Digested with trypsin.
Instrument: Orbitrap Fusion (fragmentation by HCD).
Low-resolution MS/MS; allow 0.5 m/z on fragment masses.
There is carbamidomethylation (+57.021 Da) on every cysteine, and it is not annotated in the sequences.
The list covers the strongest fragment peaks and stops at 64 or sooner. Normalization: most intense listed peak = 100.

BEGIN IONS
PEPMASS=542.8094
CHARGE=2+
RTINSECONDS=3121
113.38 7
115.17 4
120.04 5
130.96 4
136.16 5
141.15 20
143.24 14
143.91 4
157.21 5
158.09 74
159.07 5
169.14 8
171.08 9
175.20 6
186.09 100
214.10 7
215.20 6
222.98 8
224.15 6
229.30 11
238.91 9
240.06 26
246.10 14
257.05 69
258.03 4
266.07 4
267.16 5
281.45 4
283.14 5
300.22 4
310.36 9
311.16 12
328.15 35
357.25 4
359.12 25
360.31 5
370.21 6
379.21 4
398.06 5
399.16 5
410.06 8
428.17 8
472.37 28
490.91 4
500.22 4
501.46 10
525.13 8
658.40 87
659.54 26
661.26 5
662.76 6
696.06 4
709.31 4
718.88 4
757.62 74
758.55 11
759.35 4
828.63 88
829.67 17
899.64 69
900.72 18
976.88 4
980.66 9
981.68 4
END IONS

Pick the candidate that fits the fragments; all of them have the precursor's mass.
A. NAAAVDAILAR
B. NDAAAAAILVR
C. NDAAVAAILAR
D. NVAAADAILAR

Choice A, NAAAVDAILAR. Compare the matched b and y ions: 12 for A, 4 for B, 6 for C and 6 for D.

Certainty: 99%
Marked peaks: {"157.21": "y1-H2O", "158.09": "a2", "169.14": "b2-NH3", "175.20": "y1", "186.09": "b2", "229.30": "a3 or y2-NH3", "240.06": "b3-NH3", "246.10": "y2", "257.05": "b3", "300.22": "a4", "311.16": "b4-NH3", "328.15": "b4", "359.12": "y3", "360.31": "y3 13C", "379.21": "y7++", "410.06": "b5-NH3", "472.37": "y4", "525.13": "b6-NH3", "658.40": "y6", "659.54": "y6 13C", "709.31": "b8-NH3", "757.62": "y7", "758.55": "y7 13C", "828.63": "y8", "829.67": "y8 13C", "899.64": "y9", "900.72": "y9 13C"}